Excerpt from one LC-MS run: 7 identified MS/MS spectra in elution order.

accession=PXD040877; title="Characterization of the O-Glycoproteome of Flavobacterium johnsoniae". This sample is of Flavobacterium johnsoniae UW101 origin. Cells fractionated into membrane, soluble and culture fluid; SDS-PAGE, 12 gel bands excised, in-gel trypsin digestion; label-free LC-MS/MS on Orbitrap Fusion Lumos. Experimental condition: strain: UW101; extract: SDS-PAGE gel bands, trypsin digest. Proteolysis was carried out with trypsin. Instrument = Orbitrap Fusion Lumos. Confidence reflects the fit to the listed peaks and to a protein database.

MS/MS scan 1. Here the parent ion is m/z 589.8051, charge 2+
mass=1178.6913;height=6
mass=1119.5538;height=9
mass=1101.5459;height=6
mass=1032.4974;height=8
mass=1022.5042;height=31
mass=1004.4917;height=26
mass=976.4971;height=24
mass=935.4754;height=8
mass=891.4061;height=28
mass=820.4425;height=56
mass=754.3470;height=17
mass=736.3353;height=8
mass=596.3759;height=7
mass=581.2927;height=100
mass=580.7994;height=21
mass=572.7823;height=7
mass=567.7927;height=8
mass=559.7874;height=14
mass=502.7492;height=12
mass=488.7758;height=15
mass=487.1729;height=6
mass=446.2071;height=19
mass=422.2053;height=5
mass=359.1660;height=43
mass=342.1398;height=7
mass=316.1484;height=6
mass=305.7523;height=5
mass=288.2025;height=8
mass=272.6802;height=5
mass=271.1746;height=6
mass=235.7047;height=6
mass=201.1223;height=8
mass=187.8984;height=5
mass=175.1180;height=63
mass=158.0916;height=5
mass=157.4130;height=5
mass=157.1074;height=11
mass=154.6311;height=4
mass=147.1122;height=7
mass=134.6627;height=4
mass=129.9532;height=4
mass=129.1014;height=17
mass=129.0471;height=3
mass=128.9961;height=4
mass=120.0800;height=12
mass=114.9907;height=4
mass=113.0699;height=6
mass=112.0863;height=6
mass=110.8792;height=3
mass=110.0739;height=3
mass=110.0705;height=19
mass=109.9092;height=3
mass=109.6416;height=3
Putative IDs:
1. RSDFFTHIR | confident, 99%
Chemical formula: C53H79N17O14 | Precursor error: -3.0 ppm | Backbone bonds with an ion: 6 of 8 | Order taken from the database: F4-T6
Interpreted peaks: 110.0705 imm. H | 112.0863 imm. R-NH3 | 120.0800 imm. F | 157.1074 y1-H2O | 158.0916 y1-NH3 | 175.1180 y1 | 271.1746 y2-NH3 | 288.2025 y2 | 342.1398 b3-NH3 | 359.1660 b3 | 446.2071 b7++ | 502.7492 b8++ | 580.7994 p-H2O++ | 581.2927 p-NH3++ | 736.3353 b6-H2O | 754.3470 b6 | 820.4425 y6 | 891.4061 b7 | 935.4754 y7 | 976.4971 a8 | 1004.4917 b8 | 1022.5042 y8

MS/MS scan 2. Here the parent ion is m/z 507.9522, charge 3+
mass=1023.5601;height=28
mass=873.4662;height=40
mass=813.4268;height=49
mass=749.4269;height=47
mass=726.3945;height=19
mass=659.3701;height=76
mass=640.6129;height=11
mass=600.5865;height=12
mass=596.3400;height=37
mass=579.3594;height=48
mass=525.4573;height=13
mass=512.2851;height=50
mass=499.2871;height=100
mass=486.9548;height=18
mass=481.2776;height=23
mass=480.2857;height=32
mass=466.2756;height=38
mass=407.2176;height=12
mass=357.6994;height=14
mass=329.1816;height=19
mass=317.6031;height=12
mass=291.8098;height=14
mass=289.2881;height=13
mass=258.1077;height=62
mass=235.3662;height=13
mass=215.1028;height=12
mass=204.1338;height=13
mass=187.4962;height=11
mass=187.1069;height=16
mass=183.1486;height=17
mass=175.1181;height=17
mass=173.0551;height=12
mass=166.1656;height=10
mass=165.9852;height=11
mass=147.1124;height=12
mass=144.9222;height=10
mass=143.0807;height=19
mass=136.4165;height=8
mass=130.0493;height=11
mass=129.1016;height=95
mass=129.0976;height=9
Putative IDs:
1. DGVKVPISM(+15.99)IYRK | confident, 99%
Chemical formula: C68H116N18O19S | Precursor error: -2.4 ppm | Backbone bonds with an ion: 8 of 12 | Order taken from the database: D1-G2, V3-V5, Y11-R12
Interpreted peaks: 129.1016 y1-H2O | 147.1124 y1 | 173.0551 b2 | 407.2176 y6++ | 466.2756 y3 | 480.2857 y8-CH4SO++ | 481.2776 b5-H2O | 499.2871 b5 | 512.2851 y8++ | 579.3594 y4 | 596.3400 b6 | 726.3945 y5 | 749.4269 y6-CH4SO | 813.4268 y6 | 1023.5601 y8

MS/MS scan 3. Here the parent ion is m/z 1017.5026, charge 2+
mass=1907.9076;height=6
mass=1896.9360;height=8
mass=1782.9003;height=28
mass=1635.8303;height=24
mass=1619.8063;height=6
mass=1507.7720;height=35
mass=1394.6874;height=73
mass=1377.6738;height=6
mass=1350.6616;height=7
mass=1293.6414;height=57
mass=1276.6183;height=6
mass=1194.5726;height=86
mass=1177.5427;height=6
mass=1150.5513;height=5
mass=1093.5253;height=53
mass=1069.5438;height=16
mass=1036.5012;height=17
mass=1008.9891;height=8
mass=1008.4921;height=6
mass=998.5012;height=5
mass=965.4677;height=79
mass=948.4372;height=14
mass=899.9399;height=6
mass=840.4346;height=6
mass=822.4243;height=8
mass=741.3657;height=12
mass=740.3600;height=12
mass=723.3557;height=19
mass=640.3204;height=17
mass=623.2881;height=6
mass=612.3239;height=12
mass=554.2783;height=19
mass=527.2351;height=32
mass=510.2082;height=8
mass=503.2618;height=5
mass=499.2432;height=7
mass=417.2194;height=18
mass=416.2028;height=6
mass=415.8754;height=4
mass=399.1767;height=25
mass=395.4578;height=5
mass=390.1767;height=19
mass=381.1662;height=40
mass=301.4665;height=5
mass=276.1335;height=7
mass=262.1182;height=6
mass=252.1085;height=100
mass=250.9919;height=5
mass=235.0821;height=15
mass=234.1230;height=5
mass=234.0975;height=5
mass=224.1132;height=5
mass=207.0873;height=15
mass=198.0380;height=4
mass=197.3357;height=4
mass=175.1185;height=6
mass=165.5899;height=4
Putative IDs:
1. HNFQLTVTGAPQWHNQR | confident, 99%
Chemical formula: C90H132N30O25 | Precursor error: -3.6 ppm | Backbone bonds with an ion: 14 of 16 | Order taken from the database: P11-Q12, N15-Q16
Interpreted peaks: 175.1185 y1 | 224.1132 a2 | 234.0975 b2-H2O | 234.1230 internal NF-CO | 235.0821 b2-NH3 | 252.1085 b2 | 262.1182 internal NF | 276.1335 internal FQ | 381.1662 b3-H2O | 390.1767 internal NFQ | 399.1767 b3 | 417.2194 y3 | 499.2432 a4 | 503.2618 internal NFQL | 510.2082 b4-NH3 | 527.2351 b4 | 554.2783 y4 | 612.3239 a5 | 623.2881 b5-NH3 | 640.3204 b5 | 723.3557 b6-H2O | 740.3600 y5 | 741.3657 b6 | 822.4243 b7-H2O | 840.4346 b7 | 948.4372 y7-NH3 | 965.4677 y7 | 998.5012 b9 | 1008.4921 p-H2O++ | 1008.9891 p-NH3++ | 1036.5012 y8 | 1069.5438 b10 | 1093.5253 y9 | 1177.5427 y10-NH3 | 1194.5726 y10 | 1293.6414 y11 | 1377.6738 y12-NH3 | 1394.6874 y12 | 1507.7720 y13 | 1635.8303 y14 | 1782.9003 y15 | 1896.9360 y16

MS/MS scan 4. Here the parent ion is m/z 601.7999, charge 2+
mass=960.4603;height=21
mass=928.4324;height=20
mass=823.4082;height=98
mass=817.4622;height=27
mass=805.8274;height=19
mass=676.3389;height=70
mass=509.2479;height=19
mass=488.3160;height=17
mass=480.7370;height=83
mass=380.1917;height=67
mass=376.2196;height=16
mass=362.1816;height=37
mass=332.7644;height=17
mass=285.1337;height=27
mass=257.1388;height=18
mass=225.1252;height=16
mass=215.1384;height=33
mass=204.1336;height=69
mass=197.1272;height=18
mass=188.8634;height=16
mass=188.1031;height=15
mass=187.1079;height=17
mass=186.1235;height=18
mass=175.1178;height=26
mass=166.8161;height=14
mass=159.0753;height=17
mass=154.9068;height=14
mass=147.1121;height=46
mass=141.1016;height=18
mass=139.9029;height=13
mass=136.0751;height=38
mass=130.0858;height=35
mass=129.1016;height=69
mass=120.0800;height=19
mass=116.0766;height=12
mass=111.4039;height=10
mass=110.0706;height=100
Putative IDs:
1. ELHFWNTAGK | confident, 99%
Chemical formula: C56H79N15O15 | Precursor error: -2.3 ppm | Backbone bonds with an ion: 7 of 9 | Order taken from the database: E1-L2, W5-N6
Interpreted peaks: 110.0706 imm. H | 120.0800 imm. F | 129.1016 y1-H2O | 130.0858 y1-NH3 | 147.1121 y1 | 186.1235 y2-H2O | 187.1079 y2-NH3 | 204.1336 y2 | 215.1384 a2 | 225.1252 b2-H2O | 257.1388 internal HF-CO | 285.1337 internal HF | 362.1816 b3-H2O | 376.2196 y4 | 380.1917 b3 | 480.7370 y8++ | 509.2479 b4-H2O | 676.3389 y6 | 823.4082 y7 | 928.4324 b7 | 960.4603 y8

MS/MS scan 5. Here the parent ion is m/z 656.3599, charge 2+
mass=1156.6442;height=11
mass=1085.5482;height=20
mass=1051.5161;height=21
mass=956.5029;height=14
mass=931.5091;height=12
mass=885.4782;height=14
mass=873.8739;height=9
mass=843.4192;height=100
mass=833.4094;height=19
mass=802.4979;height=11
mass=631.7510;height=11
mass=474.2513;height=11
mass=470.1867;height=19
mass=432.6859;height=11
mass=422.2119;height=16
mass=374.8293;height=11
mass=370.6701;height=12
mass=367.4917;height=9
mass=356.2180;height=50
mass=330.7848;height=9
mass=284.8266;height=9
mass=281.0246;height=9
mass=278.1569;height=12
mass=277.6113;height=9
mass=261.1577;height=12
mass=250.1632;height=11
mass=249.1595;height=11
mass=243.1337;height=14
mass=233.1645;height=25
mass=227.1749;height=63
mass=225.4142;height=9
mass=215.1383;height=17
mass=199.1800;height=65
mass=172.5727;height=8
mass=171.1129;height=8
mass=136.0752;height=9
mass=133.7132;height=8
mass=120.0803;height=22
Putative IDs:
1. LLELPENEINK | fairly confident, 90%
Chemical formula: C58H98N14O20 | Precursor error: -2.2 ppm | Backbone bonds with an ion: 4 of 10 | Order taken from the database: P5-I9, N10-K11
Interpreted peaks: 199.1800 a2 | 215.1383 internal LE-CO | 227.1749 b2 | 243.1337 internal LE | 261.1577 y2 | 356.2180 b3 | 422.2119 y7++ | 470.1867 internal PENE | 843.4192 y7 | 956.5029 y8 | 1085.5482 y9

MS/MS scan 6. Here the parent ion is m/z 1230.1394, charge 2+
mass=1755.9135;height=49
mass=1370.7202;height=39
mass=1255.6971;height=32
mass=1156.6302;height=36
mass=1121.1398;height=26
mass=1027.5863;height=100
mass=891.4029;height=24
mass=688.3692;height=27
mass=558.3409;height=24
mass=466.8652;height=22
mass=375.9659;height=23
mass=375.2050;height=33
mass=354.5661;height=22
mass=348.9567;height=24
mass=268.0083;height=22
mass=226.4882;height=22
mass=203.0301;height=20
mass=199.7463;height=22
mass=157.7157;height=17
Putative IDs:
1. M(+15.99)KVTIDGQSIDVEPGTTILQAAR | fairly confident, 90%
Chemical formula: C104H179N29O37S | Precursor error: -3.9 ppm | Backbone bonds with an ion: 6 of 22 | Order taken from the database: M1-V3, T4-D6, G7-I10, P14-R23
Interpreted peaks: 375.2050 b3 | 1027.5863 y10 | 1156.6302 y11 | 1255.6971 y12 | 1370.7202 y13 | 1755.9135 y17

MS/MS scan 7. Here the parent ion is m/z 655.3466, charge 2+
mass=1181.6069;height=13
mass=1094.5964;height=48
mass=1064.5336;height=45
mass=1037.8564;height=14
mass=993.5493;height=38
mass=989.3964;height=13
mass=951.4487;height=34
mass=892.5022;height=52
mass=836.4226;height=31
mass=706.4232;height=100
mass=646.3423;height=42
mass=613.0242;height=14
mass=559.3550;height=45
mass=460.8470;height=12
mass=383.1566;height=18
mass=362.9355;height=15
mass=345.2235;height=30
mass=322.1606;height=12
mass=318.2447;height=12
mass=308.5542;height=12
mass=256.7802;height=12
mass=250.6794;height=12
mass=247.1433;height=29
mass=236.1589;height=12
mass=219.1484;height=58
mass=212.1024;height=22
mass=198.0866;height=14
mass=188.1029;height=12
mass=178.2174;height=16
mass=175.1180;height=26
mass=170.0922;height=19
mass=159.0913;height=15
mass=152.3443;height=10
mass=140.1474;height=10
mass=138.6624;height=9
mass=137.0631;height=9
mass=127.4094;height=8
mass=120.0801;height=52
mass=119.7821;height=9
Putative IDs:
1. QSTTWFTIGLR | confident, 99%
Chemical formula: C60H92N16O17 | Precursor error: -3.0 ppm | Backbone bonds with an ion: 7 of 10 | Order taken from the database: Q1-S2, T7-I8, G9-L10
Interpreted peaks: 120.0801 imm. F | 159.0913 imm. W | 175.1180 y1 | 188.1029 a2 | 198.0866 b2-H2O | 345.2235 y3 | 559.3550 y5 | 646.3423 p-H2O++ | 706.4232 y6 | 892.5022 y7 | 993.5493 y8 | 1094.5964 y9